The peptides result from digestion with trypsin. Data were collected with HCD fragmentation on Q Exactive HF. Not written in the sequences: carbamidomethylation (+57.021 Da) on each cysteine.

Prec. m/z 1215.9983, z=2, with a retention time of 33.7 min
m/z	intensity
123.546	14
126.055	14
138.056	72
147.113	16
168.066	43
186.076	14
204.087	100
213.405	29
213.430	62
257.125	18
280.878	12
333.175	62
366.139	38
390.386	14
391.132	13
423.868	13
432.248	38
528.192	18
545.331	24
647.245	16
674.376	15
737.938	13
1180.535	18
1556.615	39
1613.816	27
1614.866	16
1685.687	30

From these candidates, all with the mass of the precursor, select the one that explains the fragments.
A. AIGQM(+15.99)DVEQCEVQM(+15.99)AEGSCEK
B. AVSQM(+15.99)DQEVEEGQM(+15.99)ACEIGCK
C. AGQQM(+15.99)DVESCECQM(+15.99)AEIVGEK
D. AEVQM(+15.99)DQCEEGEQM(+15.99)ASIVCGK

C. The number of matched b and y ions is 1 for A, 1 for B, 9 for C and 1 for D.

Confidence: very strong, 99%
Ions assigned: y3 333.175; y4 432.248; y14 1685.687; y5 545.331; y10 1180.535; b3 257.125; b6 647.245; y1 147.113; y6 674.376; QM(+15.99)D internal 391.132